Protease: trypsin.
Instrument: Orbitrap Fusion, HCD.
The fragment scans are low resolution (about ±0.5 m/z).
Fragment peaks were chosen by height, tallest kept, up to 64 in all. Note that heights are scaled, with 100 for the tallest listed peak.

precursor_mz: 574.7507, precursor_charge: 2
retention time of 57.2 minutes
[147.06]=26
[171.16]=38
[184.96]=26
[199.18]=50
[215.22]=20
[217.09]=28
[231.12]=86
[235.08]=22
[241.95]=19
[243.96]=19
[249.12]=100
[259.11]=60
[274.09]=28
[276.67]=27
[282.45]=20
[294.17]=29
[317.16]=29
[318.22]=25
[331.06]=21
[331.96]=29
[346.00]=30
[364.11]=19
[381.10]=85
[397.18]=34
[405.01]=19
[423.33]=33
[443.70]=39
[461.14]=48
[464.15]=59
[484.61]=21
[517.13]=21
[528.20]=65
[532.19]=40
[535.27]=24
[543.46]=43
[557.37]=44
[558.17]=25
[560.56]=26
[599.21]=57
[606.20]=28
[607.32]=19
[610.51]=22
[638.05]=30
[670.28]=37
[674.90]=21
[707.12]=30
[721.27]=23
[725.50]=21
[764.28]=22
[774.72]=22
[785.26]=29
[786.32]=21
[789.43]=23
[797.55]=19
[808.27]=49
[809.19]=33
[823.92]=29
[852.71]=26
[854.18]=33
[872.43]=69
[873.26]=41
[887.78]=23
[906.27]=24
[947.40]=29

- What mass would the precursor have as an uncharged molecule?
  By the relation M = (m/z − 1.00728) × 2, M is 1147.487 Da.

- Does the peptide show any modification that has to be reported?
  Yes, the peptide carries oxidation on M9.

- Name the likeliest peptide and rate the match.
  EFSDAAFSM[Oxidation]K
Assignment confidence: 99%

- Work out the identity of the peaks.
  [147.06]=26 [y1]
[171.16]=38 [?]
[184.96]=26 [?]
[199.18]=50 [?]
[215.22]=20 [?]
[217.09]=28 [?]
[231.12]=86 [?]
[235.08]=22 [?]
[241.95]=19 [?]
[243.96]=19 [?]
[249.12]=100 [a2]
[259.11]=60 [b2-18]
[274.09]=28 [?]
[276.67]=27 [?]
[282.45]=20 [?]
[294.17]=29 [y2]
[317.16]=29 [?]
[318.22]=25 [?]
[331.06]=21 [?]
[331.96]=29 [?]
[346.00]=30 [?]
[364.11]=19 [b3]
[381.10]=85 [y3]
[397.18]=34 [?]
[405.01]=19 [?]
[423.33]=33 [?]
[443.70]=39 [?]
[461.14]=48 [b4-18]
[464.15]=59 [?]
[484.61]=21 [?]
[517.13]=21 [?]
[528.20]=65 [y4]
[532.19]=40 [b5-18]
[535.27]=24 [?]
[543.46]=43 [?]
[557.37]=44 [?]
[558.17]=25 [?]
[560.56]=26 [?]
[599.21]=57 [y5]
[606.20]=28 [?]
[607.32]=19 [?]
[610.51]=22 [?]
[638.05]=30 [?]
[670.28]=37 [y6]
[674.90]=21 [?]
[707.12]=30 [?]
[721.27]=23 [?]
[725.50]=21 [?]
[764.28]=22 [?]
[774.72]=22 [?]
[785.26]=29 [y7]
[786.32]=21 [?]
[789.43]=23 [?]
[797.55]=19 [?]
[808.27]=49 [?]
[809.19]=33 [?]
[823.92]=29 [?]
[852.71]=26 [?]
[854.18]=33 [?]
[872.43]=69 [y8]
[873.26]=41 [y8+i]
[887.78]=23 [?]
[906.27]=24 [?]
[947.40]=29 [?]

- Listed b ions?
  b3.

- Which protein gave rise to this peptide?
  PPIC-type PPIASE domain protein (HMPREF0389_00275, D6GRR9), residues 254 to 263.